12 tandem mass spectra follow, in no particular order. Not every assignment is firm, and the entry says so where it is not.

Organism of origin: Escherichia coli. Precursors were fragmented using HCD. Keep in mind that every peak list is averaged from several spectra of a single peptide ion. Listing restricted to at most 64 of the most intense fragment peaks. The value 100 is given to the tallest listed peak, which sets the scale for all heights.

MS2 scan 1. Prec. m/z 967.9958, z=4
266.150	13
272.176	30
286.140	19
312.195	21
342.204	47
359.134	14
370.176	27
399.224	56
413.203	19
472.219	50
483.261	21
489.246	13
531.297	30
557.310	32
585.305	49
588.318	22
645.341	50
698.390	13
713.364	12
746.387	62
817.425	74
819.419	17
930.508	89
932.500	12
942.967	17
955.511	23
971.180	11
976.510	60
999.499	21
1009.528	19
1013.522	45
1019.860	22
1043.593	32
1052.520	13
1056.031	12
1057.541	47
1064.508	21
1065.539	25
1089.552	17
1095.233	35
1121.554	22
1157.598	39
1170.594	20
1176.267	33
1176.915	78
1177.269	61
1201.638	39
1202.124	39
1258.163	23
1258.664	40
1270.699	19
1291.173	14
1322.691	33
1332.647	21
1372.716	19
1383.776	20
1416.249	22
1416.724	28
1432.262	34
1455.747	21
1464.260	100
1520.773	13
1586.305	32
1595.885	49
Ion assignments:
- 531.297: y5
- 266.150: y5^2
- 588.318: y6 +G
- 645.341: y7 +G
- 746.387: y8 +T
- 817.425: y9 +A
- 930.508: y10 +L
- 1043.593: y11 +I
- 1270.699: y13 +NL
- 1595.885: y16 +PDI
- 1202.124: y23^2
- 1258.664: y24^2 +L
- 1372.716: y26^2 +VE
- 1416.249: y27^2 +S
- 1586.305: y30^2 +DQP
- 1157.598: y32^3 +WI
- 342.204: b3 +DLI
- 399.224: b4 +G
- 585.305: b5 +W
- 698.390: b6 +I
- 1455.747: y28-H2O^2
- 557.310: a5
- 413.203: internal PSVE
- 472.219: internal GWID
Assignment: DLIGWIDQPSVELSN(+0.98)ALM(+15.99)HHPDINLILATGGPGMVK
ID confidence: highly likely
Close rivals: none
Elemental formula: C172H274N44O53S2 | Order taken from the database: D1-I3, D7-P9, V11-E12, S14-H20, P21-I23, N24-L25, P32-K36

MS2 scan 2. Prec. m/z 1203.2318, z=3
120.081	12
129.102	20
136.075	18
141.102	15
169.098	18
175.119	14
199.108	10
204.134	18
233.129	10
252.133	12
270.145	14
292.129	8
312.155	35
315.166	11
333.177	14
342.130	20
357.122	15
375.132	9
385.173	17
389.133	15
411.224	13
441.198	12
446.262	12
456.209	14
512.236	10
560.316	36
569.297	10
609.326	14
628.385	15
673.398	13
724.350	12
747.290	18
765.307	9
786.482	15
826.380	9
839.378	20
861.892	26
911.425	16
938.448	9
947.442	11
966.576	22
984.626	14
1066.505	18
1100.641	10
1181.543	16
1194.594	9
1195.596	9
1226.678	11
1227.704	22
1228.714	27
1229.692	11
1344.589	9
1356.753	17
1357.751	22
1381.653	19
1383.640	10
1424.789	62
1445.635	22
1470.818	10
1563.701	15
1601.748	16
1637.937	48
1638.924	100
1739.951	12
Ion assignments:
- 204.134: y2 +GK
- 333.177: y3 +E
- 446.262: y4 +L
- 609.326: y5 +Y
- 724.350: y6 +D
- 839.378: y7 +D
- 1066.505: y9 +NI
- 1181.543: y10 +D
- 1344.589: y11 +Y
- 1445.635: y12 +T
- 1601.748: y14 +GV
- 169.098: b2 +AP
- 270.145: b3 +T
- 456.209: b5 +AD
- 569.297: b6 +L
- 947.442: b18^2
- 129.102: y1-H2O
- 315.166: y3-H2O
- 252.133: b3-H2O
- 141.102: a2
- 342.130: internal PDE
- 385.173: internal PTAD
- 441.198: internal PDEV
- 512.236: internal PDEVA
- 136.075: imm Y
Assignment: APTADLEDDR(+0.98)PSLPDEVALGVTYDNIDDYLEGK
ID confidence: about even
Close rivals: APTADLEDDRPSLPDEVALGVTYDN(+0.98)IDDYLEGK [about even]

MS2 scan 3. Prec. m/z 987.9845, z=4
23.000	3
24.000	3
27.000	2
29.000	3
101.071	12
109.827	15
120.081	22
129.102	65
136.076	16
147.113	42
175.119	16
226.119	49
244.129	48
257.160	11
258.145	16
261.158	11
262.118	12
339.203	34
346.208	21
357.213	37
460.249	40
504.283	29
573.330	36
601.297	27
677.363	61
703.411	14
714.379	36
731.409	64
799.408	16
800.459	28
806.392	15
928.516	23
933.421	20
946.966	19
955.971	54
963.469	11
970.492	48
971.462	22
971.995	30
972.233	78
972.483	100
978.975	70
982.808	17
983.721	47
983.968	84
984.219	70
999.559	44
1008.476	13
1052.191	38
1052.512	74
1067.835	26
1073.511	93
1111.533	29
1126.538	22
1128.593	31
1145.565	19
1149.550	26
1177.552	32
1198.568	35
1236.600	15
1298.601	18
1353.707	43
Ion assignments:
- 147.113: y1 +K
- 346.208: y3 +AQ
- 460.249: y4 +N
- 573.330: y5 +I
- 800.459: y7 +NI
- 928.516: y8 +Q
- 999.559: y9 +A
- 1128.593: y10 +E
- 1353.707: y12 +PQ
- 677.363: y12^2
- 1073.511: y27^3
- 244.129: b2 +DK
- 357.213: b3 +L
- 504.283: b4 +F
- 731.409: b6 +NL
- 1236.600: b10
- 1298.601: b21^2
- 129.102: y1-H2O
- 257.160: y2-H2O
- 258.145: y2-NH3
- 226.119: b2-H2O
- 339.203: b3-H2O
- 601.297: b5-NH3
- 714.379: b6-NH3
- 703.411: a6
- 971.995: parent-CH4SO^4
- 983.721: parent-NH3^4
- 261.158: internal LF
- 262.118: internal FN
- 101.071: imm Q
- 120.081: imm F
- 972.233: parent-CH4SO^4 iso1
- 972.483: parent-CH4SO^4 iso2
- 983.968: parent-NH3^4 iso1
- 984.219: parent-NH3^4 iso2
Assignment: DKLFNLPFNM(+15.99)NTFHQM(+15.99)WGVKDPQEAQNIINAQK
ID confidence: highly likely
Close rivals: none
Elemental formula: C176H266N48O52S2 | Order taken from the database: D1-K2, N5-L6, P7-M10, N11-D21, P22-Q23, N27-I28, A31-Q32

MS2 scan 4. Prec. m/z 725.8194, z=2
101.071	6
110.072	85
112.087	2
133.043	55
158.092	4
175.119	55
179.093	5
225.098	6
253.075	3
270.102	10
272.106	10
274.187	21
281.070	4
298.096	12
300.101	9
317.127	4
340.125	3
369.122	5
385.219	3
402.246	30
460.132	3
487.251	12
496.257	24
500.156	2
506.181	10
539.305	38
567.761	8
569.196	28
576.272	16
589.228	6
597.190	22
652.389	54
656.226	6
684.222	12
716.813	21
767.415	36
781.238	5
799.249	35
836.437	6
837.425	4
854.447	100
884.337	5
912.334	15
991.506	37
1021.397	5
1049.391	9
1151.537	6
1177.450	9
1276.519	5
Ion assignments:
- 175.119: y1 +R
- 274.187: y2 +V
- 402.246: y3 +Q
- 539.305: y4 +H
- 652.389: y5 +L
- 767.415: y6 +D
- 854.447: y7 +S
- 991.506: y8 +H
- 496.257: y8^2
- 1151.537: y9 +C(+57.02)
- 576.272: y9^2
- 300.101: b3 +C(+39.99)GV
- 460.132: b4 +C(+57.02)
- 597.190: b5 +H
- 684.222: b6 +S
- 799.249: b7 +D
- 912.334: b8 +L
- 1049.391: b9 +H
- 1177.450: b10 +Q
- 589.228: b10^2
- 1276.519: b11 +V
- 158.092: y1-NH3
- 385.219: y3-NH3
- 836.437: y7-H2O
- 837.425: y7-NH3
- 487.251: y8-H2O^2
- 567.761: y9-NH3^2
- 781.238: b7-H2O
- 272.106: a3
- 569.196: a5
- 656.226: a6
- 884.337: a8
- 1021.397: a9
- 716.813: parent-H2O^2
- 225.098: internal HS
- 270.102: internal C(+57.02)H-CO
- 298.096: internal C(+57.02)H
- 317.127: internal GVC(+57.02)
- 340.125: internal HSD
- 500.156: internal C(+57.02)HSD
- 101.071: imm Q
- 110.072: imm H
- 112.087: imm R-NH3
- 133.043: imm C(cam)
Assignment: C(+39.99)GVC(+57.02)HSDLHQVR
ID confidence: almost certain
Close rivals: none
Order taken from the database: C1-V3

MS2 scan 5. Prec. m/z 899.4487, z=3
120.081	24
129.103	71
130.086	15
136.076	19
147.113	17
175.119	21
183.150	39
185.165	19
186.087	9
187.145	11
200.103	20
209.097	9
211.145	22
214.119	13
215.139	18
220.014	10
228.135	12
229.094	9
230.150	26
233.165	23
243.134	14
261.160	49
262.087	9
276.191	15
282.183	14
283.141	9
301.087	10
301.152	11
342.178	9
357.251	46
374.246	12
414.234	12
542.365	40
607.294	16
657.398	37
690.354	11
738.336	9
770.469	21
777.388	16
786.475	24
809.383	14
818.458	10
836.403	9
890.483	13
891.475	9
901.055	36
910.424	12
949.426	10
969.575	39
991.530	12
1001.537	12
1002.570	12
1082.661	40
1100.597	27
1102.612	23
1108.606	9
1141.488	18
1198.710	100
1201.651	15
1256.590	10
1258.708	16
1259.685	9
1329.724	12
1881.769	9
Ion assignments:
- 147.113: y1 +K
- 357.251: y3 +PL
- 542.365: y5 +GK
- 657.398: y6 +N(+0.98)
- 770.469: y7 +I
- 969.575: y9 +AQ
- 1082.661: y10 +L
- 200.103: b2 +AQ
- 342.178: b4 +AA
- 607.294: b6 +HQ
- 738.336: b7 +M
- 809.383: b8 +A
- 910.424: b9 +T
- 1141.488: b11 +C(+57.02)A
- 129.103: y1-H2O
- 130.086: y1-NH3
- 301.152: internal N(+0.98)GK
- 414.234: internal IN(+0.98)GK
Assignment: AQAAHQMATC(+57.02)AMN(+0.98)NILAQIN(+0.98)GKPLK
ID confidence: about even
Close rivals: AQAAHQMATC(+57.02)AMNN(+0.98)ILAQIN(+0.98)GKPLK [less likely]

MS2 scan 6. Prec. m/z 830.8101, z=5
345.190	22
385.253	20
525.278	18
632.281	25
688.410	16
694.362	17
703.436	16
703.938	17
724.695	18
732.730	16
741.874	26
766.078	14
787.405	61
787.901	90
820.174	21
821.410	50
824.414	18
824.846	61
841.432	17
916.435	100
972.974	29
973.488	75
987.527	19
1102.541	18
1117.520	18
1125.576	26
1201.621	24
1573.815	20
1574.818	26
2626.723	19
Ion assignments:
- 385.253: y3 +IPR
- 694.362: y6 +HGD
- 841.432: y7 +F
- 1125.576: y10 +GQV
- 741.874: y14^2
- 916.435: y17^2 +GEY
- 972.974: y18^2 +I
- 1102.541: y20^2 +MQ
- 787.405: b7
- 1574.818: b13
- 787.901: b13^2
- 824.414: y7-NH3
- 345.190: a3
- 632.281: internal PFQMQ
Assignment: C(+57.02)LVPFGLHHIWN(+0.98)VPFQMQIGEYTNAAGQVFHGDIPR
ID confidence: highly likely
Close rivals: none
Elemental formula: C191H277N51O50S2 | Order taken from the database: C1-L7, H8-V13, P14-Q16, M17-Q18, G20-Y22, T23-A26, G27-V29, H31-D33, I34-R36

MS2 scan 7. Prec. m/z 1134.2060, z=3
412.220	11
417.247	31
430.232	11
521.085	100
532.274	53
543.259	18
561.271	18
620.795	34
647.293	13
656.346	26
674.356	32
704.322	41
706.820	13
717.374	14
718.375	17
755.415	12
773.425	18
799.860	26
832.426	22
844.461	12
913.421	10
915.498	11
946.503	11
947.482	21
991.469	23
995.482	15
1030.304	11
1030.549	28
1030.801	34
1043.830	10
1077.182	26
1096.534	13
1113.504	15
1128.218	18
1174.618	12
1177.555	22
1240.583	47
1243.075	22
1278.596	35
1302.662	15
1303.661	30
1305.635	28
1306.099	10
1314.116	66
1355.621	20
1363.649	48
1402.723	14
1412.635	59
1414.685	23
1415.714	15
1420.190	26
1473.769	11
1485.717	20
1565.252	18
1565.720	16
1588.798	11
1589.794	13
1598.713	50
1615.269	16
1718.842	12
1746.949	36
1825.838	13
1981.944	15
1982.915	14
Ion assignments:
- 417.247: y3 +IER
- 532.274: y4 +D
- 704.322: y6 +GN(+0.98)
- 995.482: y8 +YK
- 1096.534: y9 +T
- 1240.583: y11 +GS
- 620.795: y11^2
- 1355.621: y12 +D
- 1412.635: y13 +G
- 706.820: y13^2
- 1598.713: y14 +W
- 799.860: y14^2
- 1982.915: y18
- 1043.830: y29^3
- 430.232: b5
- 561.271: b6 +M
- 674.356: b7 +L
- 773.425: b8 +V
- 844.461: b9 +A
- 915.498: b10 +A
- 1306.099: y24-NH3^2
- 412.220: b5-H2O
- 543.259: b6-H2O
- 656.346: b7-H2O
- 755.415: b8-H2O
Assignment: AVTGTMLVAAMKEDGVN(+0.98)IWGDGSTYKGN(+0.98)DIER
ID confidence: almost certain
Close rivals: none
Elemental formula: C145H230N38O52S2 | Order taken from the database: A1-T3, G4-T5, M11-D14, G15-I18, G22-S23, Y25-K26, G27-N28, I30-R32

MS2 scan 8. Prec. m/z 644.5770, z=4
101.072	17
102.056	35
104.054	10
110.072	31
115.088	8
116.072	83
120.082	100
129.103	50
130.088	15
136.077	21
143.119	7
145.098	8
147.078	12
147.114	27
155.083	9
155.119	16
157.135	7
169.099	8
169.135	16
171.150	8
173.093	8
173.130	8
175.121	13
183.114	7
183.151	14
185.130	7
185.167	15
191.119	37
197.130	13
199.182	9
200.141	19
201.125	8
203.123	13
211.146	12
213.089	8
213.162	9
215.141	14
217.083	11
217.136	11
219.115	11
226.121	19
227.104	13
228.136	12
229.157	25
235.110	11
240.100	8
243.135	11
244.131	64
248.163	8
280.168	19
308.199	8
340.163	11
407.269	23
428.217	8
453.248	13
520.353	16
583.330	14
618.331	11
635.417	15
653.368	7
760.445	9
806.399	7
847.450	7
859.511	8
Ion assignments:
- 147.114: y1 +K
- 618.331: b6
- 129.103: y1-H2O
- 130.088: y1-NH3
- 235.110: a2
- 101.072: imm Q
- 102.056: imm E
- 104.054: imm M
- 110.072: imm H
- 120.082: imm F
Assignment: DFKAGVLN(+0.98)EQQAQELIDHFIMK
ID confidence: about even
Close rivals: none

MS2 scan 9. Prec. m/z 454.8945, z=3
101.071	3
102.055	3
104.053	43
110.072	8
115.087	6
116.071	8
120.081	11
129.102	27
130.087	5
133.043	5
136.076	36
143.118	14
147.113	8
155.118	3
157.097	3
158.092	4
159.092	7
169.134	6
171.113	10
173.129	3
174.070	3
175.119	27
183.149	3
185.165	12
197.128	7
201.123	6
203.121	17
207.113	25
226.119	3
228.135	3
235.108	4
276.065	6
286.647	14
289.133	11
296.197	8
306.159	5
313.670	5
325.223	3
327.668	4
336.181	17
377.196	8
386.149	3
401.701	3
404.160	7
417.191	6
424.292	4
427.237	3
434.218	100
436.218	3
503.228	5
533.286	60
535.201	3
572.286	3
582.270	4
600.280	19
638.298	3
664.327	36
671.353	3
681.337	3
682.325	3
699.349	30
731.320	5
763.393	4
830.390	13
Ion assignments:
- 175.119: y1 +R
- 306.159: y2 +M
- 377.196: y3 +A
- 434.218: y4 +G
- 533.286: y5 +V
- 664.327: y6 +M
- 763.393: y7 +V
- 276.065: b2 +C(+57.02)D
- 404.160: b3 +K
- 600.280: b5 +PV
- 699.349: b6 +V
- 830.390: b7 +M
- 158.092: y1-NH3
- 289.133: y2-NH3
- 417.191: y4-NH3
- 386.149: b3-H2O
- 582.270: b5-H2O
- 681.337: b6-H2O
- 682.325: b6-NH3
- 133.043: a1
- 572.286: a5
- 671.353: a6
- 129.102: internal VG-CO
- 157.097: internal VG
- 169.134: internal PV-CO
- 197.128: internal PV
- 228.135: internal VGA
- 296.197: internal PVV
- 325.223: internal KPV
- 424.292: internal KPVV
- 427.237: internal PVVM
- 104.053: imm M
Assignment: C(+57.02)DKPVVMVGAMR
ID confidence: almost certain
Close rivals: none
Elemental formula: C56H99N17O16S3 | Order taken from the database: C1-D2, P4-V5

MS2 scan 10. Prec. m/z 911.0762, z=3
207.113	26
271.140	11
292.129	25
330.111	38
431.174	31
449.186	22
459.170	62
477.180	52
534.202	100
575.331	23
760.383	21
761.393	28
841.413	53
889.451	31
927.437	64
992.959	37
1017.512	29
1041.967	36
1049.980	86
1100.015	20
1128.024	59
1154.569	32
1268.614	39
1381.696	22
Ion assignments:
- 575.331: y4
- 761.393: y6 +GE
- 889.451: y7 +Q
- 1017.512: y8 +Q
- 1154.569: y9 +H
- 1268.614: y10 +N
- 1381.696: y11 +L
- 841.413: y13^2 +YH
- 927.437: y15^2 +GD
- 992.959: y16^2 +M
- 1049.980: y17^2 +N
- 1128.024: y19^2 +GV
- 330.111: b3 +C(+39.99)VS
- 477.180: b4 +F
- 534.202: b5 +G
- 459.170: b4-H2O
- 449.186: a4
- 271.140: internal GVN
- 292.129: internal SFG
Assignment: C(+39.99)VSFGVNMGDYHLNHQQGETWLR
ID confidence: almost certain
Close rivals: none
Order taken from the database: C1-S3, G9-D10, Y11-H12, G18-E19, T20-R23

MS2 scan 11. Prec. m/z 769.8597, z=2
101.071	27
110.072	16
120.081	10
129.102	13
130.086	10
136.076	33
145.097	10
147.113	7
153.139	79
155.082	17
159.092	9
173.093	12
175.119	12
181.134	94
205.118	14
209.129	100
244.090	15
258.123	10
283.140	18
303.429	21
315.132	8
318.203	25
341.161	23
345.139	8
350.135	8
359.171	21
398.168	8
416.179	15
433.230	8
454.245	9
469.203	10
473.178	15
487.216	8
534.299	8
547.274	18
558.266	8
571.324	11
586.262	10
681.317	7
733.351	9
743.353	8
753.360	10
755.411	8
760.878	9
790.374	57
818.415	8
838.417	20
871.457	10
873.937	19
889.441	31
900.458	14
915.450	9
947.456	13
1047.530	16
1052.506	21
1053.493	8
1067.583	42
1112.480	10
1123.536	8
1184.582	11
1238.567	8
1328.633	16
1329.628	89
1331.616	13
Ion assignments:
- 547.274: y5
- 733.351: y6 +W
- 790.374: y7 +G
- 889.441: y8 +V
- 1052.506: y9 +Y
- 1123.536: y10 +A
- 1238.567: y11 +D
- 173.093: b2 +AT
- 416.179: b4 +QD
- 487.216: b5 +A
- 155.082: b2-H2O
- 283.140: b3-H2O
- 398.168: b4-H2O
- 469.203: b5-H2O
- 145.097: a2
- 315.132: internal QDA
- 345.139: internal TQD
- 350.135: internal DAY
- 101.071: imm Q
- 136.076: imm Y
- 159.092: imm W
- 1053.493: y9 iso1
Assignment: ATQDAYVGWN(+0.98)DIKG
ID confidence: almost certain
Close rivals: none
Elemental formula: C68H99N17O24 | Order taken from the database: A1-T2, N10-G14

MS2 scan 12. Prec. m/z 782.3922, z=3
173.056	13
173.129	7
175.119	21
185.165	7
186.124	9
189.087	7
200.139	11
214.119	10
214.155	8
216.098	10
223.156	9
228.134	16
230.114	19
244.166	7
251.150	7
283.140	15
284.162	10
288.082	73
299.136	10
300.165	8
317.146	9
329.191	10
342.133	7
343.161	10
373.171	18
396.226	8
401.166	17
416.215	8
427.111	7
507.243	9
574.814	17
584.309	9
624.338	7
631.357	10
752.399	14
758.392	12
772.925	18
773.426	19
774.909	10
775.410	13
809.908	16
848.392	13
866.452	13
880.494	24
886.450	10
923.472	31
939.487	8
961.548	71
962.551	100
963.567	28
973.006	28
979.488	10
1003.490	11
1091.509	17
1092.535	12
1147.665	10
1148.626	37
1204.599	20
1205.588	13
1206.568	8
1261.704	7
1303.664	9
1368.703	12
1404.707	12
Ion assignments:
- 507.243: y5
- 848.392: y8 +GFH
- 1091.509: y10 +KD
- 1204.599: y11 +I
- 1303.664: y12 +V
- 1404.707: y13 +T
- 752.399: y14^2 +V
- 809.908: y15^2 +D
- 866.452: y16^2 +I
- 923.472: y17^2 +N
- 973.006: y18^2 +V
- 173.056: b2 +DG
- 288.082: b3 +D
- 401.166: b4 +I
- 373.171: a4
- 343.161: internal NID
- 1205.588: y11 iso1
Assignment: DGDIVNIDVTVIKDGFHGDTSK
ID confidence: almost certain
Close rivals: none
Elemental formula: C101H161N27O37 | Order taken from the database: D1-G2, K13-D14, G15-H17, G18-K22